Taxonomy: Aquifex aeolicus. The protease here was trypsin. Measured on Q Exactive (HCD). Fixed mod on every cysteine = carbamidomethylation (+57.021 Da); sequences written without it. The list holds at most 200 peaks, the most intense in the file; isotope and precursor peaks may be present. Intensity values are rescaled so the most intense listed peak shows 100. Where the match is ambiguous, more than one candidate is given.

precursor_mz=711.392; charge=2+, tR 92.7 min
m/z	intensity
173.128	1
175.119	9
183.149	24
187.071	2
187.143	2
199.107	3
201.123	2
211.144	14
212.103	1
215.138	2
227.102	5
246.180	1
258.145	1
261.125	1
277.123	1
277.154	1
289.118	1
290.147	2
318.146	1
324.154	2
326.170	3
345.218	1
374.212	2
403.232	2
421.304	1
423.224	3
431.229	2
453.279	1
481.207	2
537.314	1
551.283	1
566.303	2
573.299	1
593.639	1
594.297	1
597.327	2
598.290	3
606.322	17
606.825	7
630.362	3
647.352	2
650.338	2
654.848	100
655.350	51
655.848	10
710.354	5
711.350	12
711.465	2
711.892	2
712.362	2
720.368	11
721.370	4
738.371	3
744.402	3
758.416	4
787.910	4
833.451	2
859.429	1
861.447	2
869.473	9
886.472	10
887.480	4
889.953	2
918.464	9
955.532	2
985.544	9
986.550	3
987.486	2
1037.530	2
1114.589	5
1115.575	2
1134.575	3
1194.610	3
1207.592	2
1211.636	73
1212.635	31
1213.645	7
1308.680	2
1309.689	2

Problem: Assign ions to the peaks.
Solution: y1 (175.119) | y2 (290.147) | y3 (403.232) | y5 (630.362) | y6 (758.416) | y7 (886.472) | y8 (985.544) | y9 (1114.589) | y10 (1211.636) | y10++ (606.322) | y11 (1308.680) | y11++ (654.848) | b2 (211.144) | y10-NH3 (1194.610) | a2 (183.149) | PE-CO internal (199.107) | PE internal (227.102) | PPE internal (324.154) | PEV internal (326.170) | PPEV internal (423.224) | PPEVQ internal (551.283) | y10++ isotope (606.825) | y11++ isotope (655.350) | y11++ 2nd isotope (655.848) | y7 isotope (887.480) | y8 isotope (986.550) | y10 isotope (1212.635) | y10 2nd isotope (1213.645) | y11 isotope (1309.689)

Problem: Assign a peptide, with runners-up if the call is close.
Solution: LPPEVQQNIIDR, 99%

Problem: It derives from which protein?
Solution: Uncharacterized protein (aq_644, O66885), residues 75 to 86.

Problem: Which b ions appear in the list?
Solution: b2.